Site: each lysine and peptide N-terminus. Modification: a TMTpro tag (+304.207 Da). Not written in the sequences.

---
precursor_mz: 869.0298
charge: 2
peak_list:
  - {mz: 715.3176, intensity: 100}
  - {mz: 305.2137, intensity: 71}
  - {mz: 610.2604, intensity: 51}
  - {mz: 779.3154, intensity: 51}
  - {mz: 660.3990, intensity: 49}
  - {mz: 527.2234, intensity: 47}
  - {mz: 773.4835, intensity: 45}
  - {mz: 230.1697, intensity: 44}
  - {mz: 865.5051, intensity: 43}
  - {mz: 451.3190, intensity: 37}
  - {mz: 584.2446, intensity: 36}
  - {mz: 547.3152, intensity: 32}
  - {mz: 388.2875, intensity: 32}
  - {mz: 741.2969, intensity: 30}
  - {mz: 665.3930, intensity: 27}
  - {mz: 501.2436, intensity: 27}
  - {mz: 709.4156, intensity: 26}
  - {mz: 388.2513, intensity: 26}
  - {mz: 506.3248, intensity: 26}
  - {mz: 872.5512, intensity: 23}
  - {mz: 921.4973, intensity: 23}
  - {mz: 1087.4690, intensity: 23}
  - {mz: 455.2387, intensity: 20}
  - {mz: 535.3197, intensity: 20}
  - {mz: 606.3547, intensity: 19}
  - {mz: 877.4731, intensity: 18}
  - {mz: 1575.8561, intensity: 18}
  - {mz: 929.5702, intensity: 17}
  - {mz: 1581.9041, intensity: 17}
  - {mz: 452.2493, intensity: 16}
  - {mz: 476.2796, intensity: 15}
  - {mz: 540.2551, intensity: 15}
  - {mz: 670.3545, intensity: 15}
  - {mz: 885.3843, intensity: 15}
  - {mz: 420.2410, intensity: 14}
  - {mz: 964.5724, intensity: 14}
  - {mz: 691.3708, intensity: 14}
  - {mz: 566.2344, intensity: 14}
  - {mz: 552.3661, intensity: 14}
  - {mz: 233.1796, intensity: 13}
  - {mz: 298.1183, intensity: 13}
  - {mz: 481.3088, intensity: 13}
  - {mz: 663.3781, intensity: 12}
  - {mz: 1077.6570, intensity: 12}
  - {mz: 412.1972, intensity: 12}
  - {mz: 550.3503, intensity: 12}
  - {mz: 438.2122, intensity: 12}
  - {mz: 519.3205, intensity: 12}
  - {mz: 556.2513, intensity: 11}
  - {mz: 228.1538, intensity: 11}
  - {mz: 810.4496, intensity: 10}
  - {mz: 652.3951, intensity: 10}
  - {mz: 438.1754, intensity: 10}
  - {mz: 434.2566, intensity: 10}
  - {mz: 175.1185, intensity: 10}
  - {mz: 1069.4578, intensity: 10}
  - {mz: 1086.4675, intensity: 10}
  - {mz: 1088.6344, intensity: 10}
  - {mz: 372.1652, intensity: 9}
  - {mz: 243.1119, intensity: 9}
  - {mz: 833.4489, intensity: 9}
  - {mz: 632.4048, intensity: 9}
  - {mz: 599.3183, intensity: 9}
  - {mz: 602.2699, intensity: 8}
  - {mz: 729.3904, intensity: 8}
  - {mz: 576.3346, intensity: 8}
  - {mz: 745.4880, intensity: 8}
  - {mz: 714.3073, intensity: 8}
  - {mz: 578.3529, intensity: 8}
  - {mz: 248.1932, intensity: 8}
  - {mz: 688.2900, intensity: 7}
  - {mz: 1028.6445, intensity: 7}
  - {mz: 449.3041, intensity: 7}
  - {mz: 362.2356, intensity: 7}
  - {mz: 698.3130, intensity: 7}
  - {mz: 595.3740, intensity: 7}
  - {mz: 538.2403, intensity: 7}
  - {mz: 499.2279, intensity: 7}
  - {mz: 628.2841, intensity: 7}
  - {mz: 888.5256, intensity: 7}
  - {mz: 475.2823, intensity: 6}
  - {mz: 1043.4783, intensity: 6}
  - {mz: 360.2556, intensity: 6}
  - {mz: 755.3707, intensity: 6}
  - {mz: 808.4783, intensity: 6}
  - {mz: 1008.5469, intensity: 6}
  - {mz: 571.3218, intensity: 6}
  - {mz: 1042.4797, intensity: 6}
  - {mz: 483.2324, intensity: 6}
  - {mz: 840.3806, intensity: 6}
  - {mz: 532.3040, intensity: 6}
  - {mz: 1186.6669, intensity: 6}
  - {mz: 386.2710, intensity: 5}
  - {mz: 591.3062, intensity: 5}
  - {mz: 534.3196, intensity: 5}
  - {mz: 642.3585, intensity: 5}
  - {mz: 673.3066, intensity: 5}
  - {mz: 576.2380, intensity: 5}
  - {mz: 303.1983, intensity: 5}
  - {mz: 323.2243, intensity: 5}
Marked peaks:
451.3190: y1+ +K
595.3740: y3+ +SG
652.3951: y4+ +G
709.4156: y5+ +G
808.4783: y6+ +V
865.5051: y7+ +G
964.5724: y8+ +V
1077.6570: y9+ +L
362.2356: b1+ +G
476.2796: b2+ +N
547.3152: b3+ +A
660.3990: b4+ +L
773.4835: b5+ +L
872.5512: b6+ +V
929.5702: b7+ +G
1028.6445: b8+ +V
519.3205: a3+
632.4048: a4+
745.4880: a5+
305.2137: intact tag
Best candidate: GNALLVGVGGSGK
Conf.: firm, 99%
Mods: only the fixed ones | Calculated mass: 1736.0442 Da | Explained intensity: 28% | Backbone bonds with an ion: 11 of 12 | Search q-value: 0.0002 | Measured neutral mass: 1736.045 Da | Residues whose order the peaks leave open: S11-G12

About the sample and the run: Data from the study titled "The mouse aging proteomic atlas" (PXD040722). Source organism: Mus musculus. Sample details: strain: C57BL/6J; genotype: wild type; mixed in run: ages 6, 15, 24 and 30 months. Digestion of the proteins employed trypsin. The mass spectrometer was Orbitrap Fusion Lumos.